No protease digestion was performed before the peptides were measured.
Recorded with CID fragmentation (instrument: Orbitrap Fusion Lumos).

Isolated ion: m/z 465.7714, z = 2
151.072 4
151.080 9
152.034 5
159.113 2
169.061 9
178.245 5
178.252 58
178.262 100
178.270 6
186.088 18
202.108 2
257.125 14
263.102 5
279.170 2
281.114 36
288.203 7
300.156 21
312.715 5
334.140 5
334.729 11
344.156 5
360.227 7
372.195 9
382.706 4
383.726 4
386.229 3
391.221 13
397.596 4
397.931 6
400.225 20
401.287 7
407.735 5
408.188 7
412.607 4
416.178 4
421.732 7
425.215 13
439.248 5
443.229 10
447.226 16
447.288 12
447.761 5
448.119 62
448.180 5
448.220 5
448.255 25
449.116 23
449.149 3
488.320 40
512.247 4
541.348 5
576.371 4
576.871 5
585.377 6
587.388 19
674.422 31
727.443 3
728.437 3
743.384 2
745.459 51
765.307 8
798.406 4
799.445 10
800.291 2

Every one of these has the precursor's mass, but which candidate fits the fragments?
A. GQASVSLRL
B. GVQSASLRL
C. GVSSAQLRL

Choice A, GQASVSLRL. How many b and y ions does each candidate match? 12 for A, 6 for B and 4 for C.

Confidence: 99%
Peak labels: b2-NH3 (169.06), b2 (186.09), b3 (257.13), y2 (288.20), b4 (344.16), b8-H2O^2+ (391.22), b8^2+ (400.23), y3 (401.29), b5-H2O (425.22), b5 (443.23), y4 (488.32), b6-H2O (512.25), y5 (587.39), y6 (674.42), y7-H2O (727.44), y7-NH3 (728.44), y7 (745.46), b8 (799.45)